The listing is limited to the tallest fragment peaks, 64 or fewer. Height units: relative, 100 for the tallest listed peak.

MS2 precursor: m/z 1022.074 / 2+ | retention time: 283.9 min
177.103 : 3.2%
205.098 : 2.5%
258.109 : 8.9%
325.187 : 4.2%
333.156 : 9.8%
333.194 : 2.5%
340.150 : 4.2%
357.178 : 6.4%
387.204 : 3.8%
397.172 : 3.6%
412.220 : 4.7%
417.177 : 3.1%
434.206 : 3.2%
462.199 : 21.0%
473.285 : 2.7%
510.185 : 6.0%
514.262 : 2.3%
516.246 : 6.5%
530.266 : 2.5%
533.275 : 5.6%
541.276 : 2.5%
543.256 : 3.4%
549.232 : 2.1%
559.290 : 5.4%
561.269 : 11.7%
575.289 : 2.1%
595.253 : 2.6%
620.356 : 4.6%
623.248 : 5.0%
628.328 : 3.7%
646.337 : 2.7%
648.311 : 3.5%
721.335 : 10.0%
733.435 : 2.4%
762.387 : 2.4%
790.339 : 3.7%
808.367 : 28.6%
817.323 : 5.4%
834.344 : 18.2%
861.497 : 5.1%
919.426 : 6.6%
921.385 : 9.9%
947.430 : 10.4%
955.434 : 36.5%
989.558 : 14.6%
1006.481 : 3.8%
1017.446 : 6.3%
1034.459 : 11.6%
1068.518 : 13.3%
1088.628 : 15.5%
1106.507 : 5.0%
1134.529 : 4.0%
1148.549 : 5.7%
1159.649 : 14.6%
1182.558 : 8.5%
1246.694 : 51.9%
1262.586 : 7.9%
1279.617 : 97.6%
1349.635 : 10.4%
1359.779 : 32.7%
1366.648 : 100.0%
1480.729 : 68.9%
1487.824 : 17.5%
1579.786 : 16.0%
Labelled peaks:
473.29 → y_4+
620.36 → y_5+
733.44 → y_6+
861.50 → y_7+
989.56 → y_8+
1088.63 → y_9+
1159.65 → y_10+
1246.69 → y_11+
1359.78 → y_12+
1487.82 → y_13+
Top hit: LGLGSQQLSAVQQLFLQGR, probability 0.99
Calculated monoisotopic mass: 2042.1273 Da
Share of listed intensity explained: 20%
Cleavages seen: 10 of 18
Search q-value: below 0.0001
Organism: Toxoplasma gondii
Another precursor seems to contribute: GFQEVISPNIFSC(cam)DLWK (2+), giving b_2+ 205.10, b_3+ 333.16, y_2+ 333.19, b_4+ 462.20, b_5+ 561.27, y_5+ 721.34, y_6+ 808.37, y_7+ 955.43, y_8+ 1068.52, y_9+ 1182.56, y_10+ 1279.62, y_11+ 1366.65

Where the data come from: Species listed for the study: Homo sapiens and Toxoplasma gondii RH. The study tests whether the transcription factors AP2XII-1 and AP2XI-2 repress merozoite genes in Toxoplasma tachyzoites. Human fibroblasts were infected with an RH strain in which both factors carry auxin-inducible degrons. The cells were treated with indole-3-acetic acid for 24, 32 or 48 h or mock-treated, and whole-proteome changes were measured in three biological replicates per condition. Sample details: strain: RH AP2XII-1 mAID / AP2XI-2 mAID; material: infected human foreskin fibroblast cells; genotype: AP2XII-1 and AP2XI-2 conditional double knockdown (auxin-inducible degron); treatment: indole-3-acetic acid (AP2 depletion); time: 48 h; medium: DMEM with 10% fetal bovine serum. The proteins had been digested by trypsin. Measured on Q Exactive HF.